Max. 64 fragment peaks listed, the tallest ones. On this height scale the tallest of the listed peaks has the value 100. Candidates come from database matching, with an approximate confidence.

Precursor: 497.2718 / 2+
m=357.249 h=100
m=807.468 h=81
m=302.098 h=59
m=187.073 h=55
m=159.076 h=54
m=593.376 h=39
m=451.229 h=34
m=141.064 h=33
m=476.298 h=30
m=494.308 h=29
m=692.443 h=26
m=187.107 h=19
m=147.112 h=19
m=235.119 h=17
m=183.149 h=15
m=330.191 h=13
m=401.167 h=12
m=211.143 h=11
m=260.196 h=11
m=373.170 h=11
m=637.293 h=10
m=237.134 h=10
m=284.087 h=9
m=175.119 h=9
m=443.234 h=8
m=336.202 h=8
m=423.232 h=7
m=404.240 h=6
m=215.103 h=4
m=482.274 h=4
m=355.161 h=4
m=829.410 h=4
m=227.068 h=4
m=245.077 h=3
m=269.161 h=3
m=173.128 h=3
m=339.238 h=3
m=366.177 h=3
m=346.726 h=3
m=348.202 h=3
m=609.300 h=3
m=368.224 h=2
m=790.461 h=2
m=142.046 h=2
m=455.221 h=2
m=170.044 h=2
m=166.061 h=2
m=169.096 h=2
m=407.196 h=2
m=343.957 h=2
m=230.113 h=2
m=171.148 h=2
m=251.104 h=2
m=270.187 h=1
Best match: GEDVVHPLK
Confidence: 99%
Modified residues: none; Calculated monoisotopic mass: 992.5291 Da; Explained intensity: 86%; Backbone bonds with an ion: 7 of 8; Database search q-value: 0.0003
Annotation:
- 147.112: y1
- 260.196: y2
- 357.249: y3
- 494.308: y4
- 593.376: y5
- 692.443: y6
- 346.726: y6^2
- 807.468: y7
- 404.240: y7^2
- 187.073: b2
- 302.098: b3
- 401.167: b4
- 637.293: b6
- 339.238: y3-H2O
- 476.298: y4-H2O
- 284.087: b3-H2O
- 159.076: a2
- 373.170: a4
- 609.300: a6
- 183.149: int. PL-CO
- 187.107: int. DV-CO
- 211.143: int. PL
- 215.103: int. DV
- 227.068: int. ED-H2O
- 235.119: int. HP
- 237.134: int. VH
- 245.077: int. ED
- 336.202: int. VVH
- 348.202: int. HPL
- 451.229: int. DVVH

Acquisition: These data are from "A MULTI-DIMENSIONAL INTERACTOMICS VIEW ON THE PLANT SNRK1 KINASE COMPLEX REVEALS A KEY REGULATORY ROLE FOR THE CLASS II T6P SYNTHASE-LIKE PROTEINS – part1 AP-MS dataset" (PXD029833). The sample was taken from Arabidopsis thaliana. Digestion enzyme: trypsin.